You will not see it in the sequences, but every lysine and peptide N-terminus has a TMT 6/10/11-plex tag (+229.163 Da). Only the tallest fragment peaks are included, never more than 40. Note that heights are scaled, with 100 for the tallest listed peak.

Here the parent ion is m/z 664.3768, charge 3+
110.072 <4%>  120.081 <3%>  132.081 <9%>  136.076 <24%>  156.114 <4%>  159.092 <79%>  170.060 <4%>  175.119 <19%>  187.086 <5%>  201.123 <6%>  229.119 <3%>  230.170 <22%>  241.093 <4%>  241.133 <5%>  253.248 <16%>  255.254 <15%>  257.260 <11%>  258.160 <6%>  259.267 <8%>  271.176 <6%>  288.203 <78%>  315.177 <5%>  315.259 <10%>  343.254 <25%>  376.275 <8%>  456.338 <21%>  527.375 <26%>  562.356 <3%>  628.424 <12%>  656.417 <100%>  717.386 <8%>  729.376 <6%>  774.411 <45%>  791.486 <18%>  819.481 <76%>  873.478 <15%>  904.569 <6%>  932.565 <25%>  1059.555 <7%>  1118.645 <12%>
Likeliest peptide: IIAEYIWVGGSGIDIR
Chance of being right: 0.99
Mods: only the fixed ones; Theoretical neutral mass: 1990.1091 Da; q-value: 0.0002; Measured neutral mass: 1990.109 Da
Ions assigned: 656.417 is b4, 159.092 is imm(W), 288.203 is y2, 819.481 is b5, 774.411 is y8, 527.375 is b3, 343.254 is b1, 932.565 is b6, 136.076 is imm(Y), 230.170 is intact tag, 456.338 is b2, 175.119 is y1, 791.486 is a5, 873.478 is y9, 628.424 is a4, 1118.645 is b7, 315.259 is a1, 717.386 is y7, 1059.555 is y10, 904.569 is a6, 201.123 is int(ID-CO), 271.176 is y2-NH3, 229.119 is int(ID)

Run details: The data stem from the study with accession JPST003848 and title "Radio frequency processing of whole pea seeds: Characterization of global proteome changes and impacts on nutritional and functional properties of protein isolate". Biological source: Lathyrus oleraceus subsp. oleraceus. The sample: material: seed protein isolate. Protease: trypsin. Recorded on Q Exactive.